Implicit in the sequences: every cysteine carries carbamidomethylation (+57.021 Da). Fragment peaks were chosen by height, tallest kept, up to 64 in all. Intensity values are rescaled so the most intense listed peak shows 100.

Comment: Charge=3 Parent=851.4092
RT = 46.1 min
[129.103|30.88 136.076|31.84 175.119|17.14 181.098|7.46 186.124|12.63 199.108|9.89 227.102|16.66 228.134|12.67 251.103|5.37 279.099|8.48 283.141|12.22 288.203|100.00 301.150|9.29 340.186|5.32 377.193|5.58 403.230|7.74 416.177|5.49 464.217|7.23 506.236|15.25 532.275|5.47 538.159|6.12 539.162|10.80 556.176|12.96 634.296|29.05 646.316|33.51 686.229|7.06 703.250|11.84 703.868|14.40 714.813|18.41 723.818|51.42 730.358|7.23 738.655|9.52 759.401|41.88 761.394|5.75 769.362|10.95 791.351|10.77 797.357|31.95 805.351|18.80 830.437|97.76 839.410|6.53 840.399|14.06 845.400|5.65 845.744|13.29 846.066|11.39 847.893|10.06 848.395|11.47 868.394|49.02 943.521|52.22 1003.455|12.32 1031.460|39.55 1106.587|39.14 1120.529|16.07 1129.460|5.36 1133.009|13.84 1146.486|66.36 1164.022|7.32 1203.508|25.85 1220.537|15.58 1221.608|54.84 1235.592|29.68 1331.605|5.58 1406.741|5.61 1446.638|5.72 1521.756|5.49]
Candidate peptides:
1. RGYEQYAYDGKDYLALNEDLR: secure, 99%
Calculated mass: 2551.1979 Da
Explained intensity: 77%
Backbone bonds with an ion: 18 of 20
From protein: HLA class I histocompatibility antigen, alpha chain G (HLA-G, P17693)
Protein's organism: Homo sapiens
Stretches of unproven order: R1-Y3
Interpreted peaks:
ion	m/z
y2	288.203
y7	830.437
b9	1146.486
y10	1221.608
y8	943.521
b12^2	723.818
b7	868.394
y6	759.401
b8	1031.460
y9	1106.587
y5	646.316
b6	797.357
imm. Y	136.076
b5	634.296
b10	1203.508
b13^2	805.351
b12-H2O^2	714.813
y1	175.119
b4	506.236
y12^2	703.868
a7	840.399
b19^2	1133.009
int(LN)	228.134
int(GK)	186.124
a6	769.362
int(DGK)	301.150
int(YD)	279.099
y3	403.230
int(YDGK)	464.217
b12	1446.638
p-H2O^3	845.400
y12	1406.741
b11	1331.605
b3	377.193
int(DGKD)	416.177
y13	1521.756
y4	532.275
int(YD-CO)	251.103
b9-NH3	1129.460

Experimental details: Organism: Homo sapiens. Peptides were fragmented with HCD.